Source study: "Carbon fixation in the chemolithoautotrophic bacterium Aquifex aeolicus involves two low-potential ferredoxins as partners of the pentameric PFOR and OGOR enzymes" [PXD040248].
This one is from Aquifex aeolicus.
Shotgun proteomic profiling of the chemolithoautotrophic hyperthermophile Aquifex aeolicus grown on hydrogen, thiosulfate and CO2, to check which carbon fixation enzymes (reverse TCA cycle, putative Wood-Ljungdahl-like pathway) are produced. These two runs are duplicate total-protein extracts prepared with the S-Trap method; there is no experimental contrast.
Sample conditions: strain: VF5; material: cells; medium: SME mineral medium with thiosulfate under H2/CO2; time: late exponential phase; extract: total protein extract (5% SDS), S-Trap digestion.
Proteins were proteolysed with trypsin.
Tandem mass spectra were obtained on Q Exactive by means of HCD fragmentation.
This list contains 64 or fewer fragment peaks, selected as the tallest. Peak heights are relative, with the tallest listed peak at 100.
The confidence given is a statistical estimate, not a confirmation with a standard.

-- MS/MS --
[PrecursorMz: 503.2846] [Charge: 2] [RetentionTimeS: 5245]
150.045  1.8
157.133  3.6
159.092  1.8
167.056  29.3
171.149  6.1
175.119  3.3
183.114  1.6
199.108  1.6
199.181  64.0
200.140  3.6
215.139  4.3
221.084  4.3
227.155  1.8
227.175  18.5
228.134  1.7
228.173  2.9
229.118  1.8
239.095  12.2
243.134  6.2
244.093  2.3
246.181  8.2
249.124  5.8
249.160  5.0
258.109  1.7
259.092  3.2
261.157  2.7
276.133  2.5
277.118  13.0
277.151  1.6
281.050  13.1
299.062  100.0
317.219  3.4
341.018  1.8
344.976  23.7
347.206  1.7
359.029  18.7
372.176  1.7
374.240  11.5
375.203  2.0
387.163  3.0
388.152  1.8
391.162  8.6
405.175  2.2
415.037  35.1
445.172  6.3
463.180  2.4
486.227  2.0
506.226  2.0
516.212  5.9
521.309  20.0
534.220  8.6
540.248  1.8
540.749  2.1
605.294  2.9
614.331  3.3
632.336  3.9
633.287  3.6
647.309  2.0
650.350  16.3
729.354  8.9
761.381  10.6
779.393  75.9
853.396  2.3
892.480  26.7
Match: LLEEFGAVK
Confidence: 99%
PTMs: none; Calculated mass: 1004.5542 Da; Precursor error: +0.4 ppm; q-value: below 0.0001; Protein: Ferric uptake regulation protein (furR2, O67412); Protein's organism: Aquifex aeolicus; Precursor neutral mass: 1004.555 Da
Annotated peaks: 779.393 (y7), 199.181 (a2), 892.480 (y8), 521.309 (y5), 227.175 (b2), 650.350 (y6), 277.118 (internal-EF), 374.240 (y4), 761.381 (y7-H2O), 246.181 (y2), 243.134 (internal-LE), 249.124 (internal-EF-CO), 215.139 (internal-LE-CO), 317.219 (y3), 259.092 (internal-EE), 228.173 (y2-H2O), 261.157 (y5²⁺), 276.133 (internal-FGA), 463.180 (internal-EEFG), 405.175 (internal-EFGA), 375.203 (internal-FGAV), 228.134 (internal-GAV), 372.176 (internal-LEE)